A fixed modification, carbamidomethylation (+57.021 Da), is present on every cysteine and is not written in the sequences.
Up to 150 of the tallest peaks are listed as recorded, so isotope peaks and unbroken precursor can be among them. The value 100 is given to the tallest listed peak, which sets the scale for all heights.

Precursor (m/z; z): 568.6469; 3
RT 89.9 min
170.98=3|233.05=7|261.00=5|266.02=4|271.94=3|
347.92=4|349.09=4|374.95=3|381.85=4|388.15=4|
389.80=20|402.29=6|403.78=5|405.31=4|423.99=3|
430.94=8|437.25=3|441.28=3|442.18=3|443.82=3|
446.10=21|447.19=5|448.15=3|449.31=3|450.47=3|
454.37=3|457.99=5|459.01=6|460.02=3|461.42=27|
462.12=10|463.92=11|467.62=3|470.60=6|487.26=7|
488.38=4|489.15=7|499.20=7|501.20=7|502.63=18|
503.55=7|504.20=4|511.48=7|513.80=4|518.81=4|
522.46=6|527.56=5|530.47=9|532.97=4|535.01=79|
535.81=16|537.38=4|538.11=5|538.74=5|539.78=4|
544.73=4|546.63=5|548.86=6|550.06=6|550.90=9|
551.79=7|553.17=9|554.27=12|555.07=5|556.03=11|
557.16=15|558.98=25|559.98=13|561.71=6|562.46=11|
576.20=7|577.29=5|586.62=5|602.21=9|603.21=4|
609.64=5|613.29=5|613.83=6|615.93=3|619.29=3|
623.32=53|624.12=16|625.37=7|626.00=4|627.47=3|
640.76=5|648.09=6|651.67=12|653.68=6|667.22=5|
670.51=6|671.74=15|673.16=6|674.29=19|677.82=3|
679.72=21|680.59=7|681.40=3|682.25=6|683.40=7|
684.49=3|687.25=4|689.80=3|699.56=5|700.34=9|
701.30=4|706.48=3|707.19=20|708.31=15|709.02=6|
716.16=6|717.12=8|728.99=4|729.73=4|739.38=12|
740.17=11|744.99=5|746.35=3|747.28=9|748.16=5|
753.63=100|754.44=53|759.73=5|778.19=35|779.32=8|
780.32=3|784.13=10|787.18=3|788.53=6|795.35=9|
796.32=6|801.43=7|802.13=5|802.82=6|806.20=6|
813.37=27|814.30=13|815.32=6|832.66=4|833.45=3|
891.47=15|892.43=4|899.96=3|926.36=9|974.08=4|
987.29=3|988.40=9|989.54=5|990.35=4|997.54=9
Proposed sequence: TPFILGALIAMYEHK - 0.99
Modifications: none | Calculated monoisotopic mass: 1702.9116 Da | Mass error: +4.2 ppm | Explained intensity: 38% | Bonds covered: 9 of 14 | Residues whose order the peaks leave open: L5-A7, Y12-K15
Fragment assignments: 389.80 y6++; 446.10 y7++; 463.92 b9++; 502.63 y8++ or y13+++; 535.01 y14+++; 554.27 b5-H2O+; 555.07 b5-H2O+ iso1; 576.20 y4+; 623.32 y11++; 679.72 y12++; 700.34 b7+; 701.30 b7+ iso1; 707.19 y5+; 753.63 y13++; 778.19 y6+; 795.35 b8-H2O+; 796.32 b8-H2O+ iso1; 813.37 b8+; 814.30 b8+ iso1; 891.47 y7+; 892.43 y7+ iso1; 926.36 b9+; 997.54 b10+

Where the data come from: Digestion enzyme: trypsin. MS2 fragmentation method: CID. Fragment m/z values are accurate only to about 0.5.